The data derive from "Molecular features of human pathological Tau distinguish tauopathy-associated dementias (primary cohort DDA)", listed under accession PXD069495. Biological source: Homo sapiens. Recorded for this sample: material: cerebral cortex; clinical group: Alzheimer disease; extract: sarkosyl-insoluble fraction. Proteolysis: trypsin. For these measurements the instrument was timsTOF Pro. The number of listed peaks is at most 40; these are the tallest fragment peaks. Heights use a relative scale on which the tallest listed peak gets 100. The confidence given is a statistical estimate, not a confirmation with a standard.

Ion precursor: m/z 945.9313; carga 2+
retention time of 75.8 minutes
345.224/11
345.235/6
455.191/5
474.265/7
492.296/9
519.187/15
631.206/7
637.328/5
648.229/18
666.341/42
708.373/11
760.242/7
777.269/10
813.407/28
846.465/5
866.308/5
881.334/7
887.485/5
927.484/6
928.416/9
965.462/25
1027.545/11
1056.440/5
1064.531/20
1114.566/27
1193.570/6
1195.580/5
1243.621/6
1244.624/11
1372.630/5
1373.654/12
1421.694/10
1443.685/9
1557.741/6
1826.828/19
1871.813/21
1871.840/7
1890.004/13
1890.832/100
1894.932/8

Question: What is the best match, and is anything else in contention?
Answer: M[Oxidation]EGNAEESTLFC[Propionamide]FAVR (confidence 99%)

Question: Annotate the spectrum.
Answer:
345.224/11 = y3
345.235/6 = ?
455.191/5 = b5-CH4SO
474.265/7 = ?
492.296/9 = y4
519.187/15 = b5
631.206/7 = b6-NH3
637.328/5 = ?
648.229/18 = b6
666.341/42 = y5
708.373/11 = ?
760.242/7 = b7-NH3
777.269/10 = b7
813.407/28 = y6
846.465/5 = ?
866.308/5 = ?
881.334/7 = ?
887.485/5 = ?
927.484/6 = ?
928.416/9 = ?
965.462/25 = ?
1027.545/11 = y8
1056.440/5 = ?
1064.531/20 = ?
1114.566/27 = y9
1193.570/6 = ?
1195.580/5 = ?
1243.621/6 = y10
1244.624/11 = ?
1372.630/5 = y11
1373.654/12 = ?
1421.694/10 = ?
1443.685/9 = y12
1557.741/6 = y13
1826.828/19 = ?
1871.813/21 = ?
1871.840/7 = ?
1890.004/13 = ?
1890.832/100 = precursor
1894.932/8 = ?

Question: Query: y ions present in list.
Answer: y3, y4, y5, y6, y8, y9, y10, y11, y12 and y13.

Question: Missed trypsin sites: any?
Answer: No.

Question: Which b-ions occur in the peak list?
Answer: b5, b6 and b7.

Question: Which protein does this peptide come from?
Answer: Clathrin heavy chain 1 (CLTC, Q00610), residues 206 to 221.